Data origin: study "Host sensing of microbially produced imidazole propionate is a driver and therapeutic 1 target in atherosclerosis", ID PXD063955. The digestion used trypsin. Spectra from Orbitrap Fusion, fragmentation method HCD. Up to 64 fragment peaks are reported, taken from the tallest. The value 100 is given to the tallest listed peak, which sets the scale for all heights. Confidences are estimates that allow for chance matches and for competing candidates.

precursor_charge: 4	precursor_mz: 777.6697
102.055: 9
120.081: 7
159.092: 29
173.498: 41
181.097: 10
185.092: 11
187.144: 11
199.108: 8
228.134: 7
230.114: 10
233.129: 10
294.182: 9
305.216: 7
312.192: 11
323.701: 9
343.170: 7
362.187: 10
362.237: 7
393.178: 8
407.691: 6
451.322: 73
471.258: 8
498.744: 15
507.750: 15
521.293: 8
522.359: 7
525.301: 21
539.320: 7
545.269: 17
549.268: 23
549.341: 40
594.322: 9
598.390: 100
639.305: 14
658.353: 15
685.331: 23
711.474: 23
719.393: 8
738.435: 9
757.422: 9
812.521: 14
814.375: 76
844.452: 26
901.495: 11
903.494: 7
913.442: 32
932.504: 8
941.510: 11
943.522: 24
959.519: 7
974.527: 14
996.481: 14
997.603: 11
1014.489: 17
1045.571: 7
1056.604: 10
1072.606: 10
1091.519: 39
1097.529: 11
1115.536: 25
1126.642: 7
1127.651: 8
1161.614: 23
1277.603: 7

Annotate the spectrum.
598.390 (y2) | 814.375 (b4) | 451.322 (y1) | 913.442 (b5) | 1115.536 (b7) | 711.474 (y3) | 685.331 (b3) | 525.301 (b2) | 1014.489 (b6) | 996.481 (b6-H2O) | 812.521 (y4) | 1097.529 (b7-H2O) | 997.603 (y7) | 312.192 (PTL internal) | 181.097 (TP-H2O internal) | 230.114 (QT internal) | 294.182 (PTL-H2O internal) | 102.055 (imm E) | 1127.651 (y8 isotope) | 199.108 (TP internal) | 1126.642 (y8) | 120.081 (imm F) | 305.216 (intact tag) | 228.134 (VQ internal) | 362.237 (b1) | 539.320 (PTLVQ internal)

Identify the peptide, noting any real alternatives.
(+304.21)-GYC(+57.02)EVTTPTLVQTQVEGGATLFK(+304.21)
How sure: 99%
Probably co-isolated: (+304.21)-DTPTQEDWLVSVLPEGSR (3+), giving 521.293 (b2) | 545.269 (y5) | 658.353 (y6) | 719.393 (b4) | 757.422 (y7) | 844.452 (y8) | 943.522 (y9) | 1056.604 (y10) | 1091.519 (b7) | 1277.603 (b8)